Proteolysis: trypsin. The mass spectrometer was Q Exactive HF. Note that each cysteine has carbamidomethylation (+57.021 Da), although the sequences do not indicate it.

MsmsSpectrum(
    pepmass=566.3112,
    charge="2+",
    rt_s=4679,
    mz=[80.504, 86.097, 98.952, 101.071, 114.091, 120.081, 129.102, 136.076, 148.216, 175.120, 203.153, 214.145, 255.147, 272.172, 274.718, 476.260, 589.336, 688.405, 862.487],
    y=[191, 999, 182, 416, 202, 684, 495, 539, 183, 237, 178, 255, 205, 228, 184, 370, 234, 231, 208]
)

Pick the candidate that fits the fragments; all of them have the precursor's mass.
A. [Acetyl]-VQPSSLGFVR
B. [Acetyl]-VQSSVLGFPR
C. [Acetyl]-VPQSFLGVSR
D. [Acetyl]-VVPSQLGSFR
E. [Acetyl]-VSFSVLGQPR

[Acetyl]-VQSSVLGFPR, choice B. Compare the matched b and y ions: 2 for A, 6 for B, 1 for C, 1 for D and 2 for E.

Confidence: 0.99
Marked peaks: 86.097 [Imm-L/I]; 101.071 [Imm-Q]; 114.091 [a_1]; 120.081 [Imm-F]; 175.120 [y_1]; 255.147 [y_2-NH3]; 272.172 [y_2]; 476.260 [y_4]; 589.336 [y_5]; 688.405 [y_6]; 862.487 [y_8]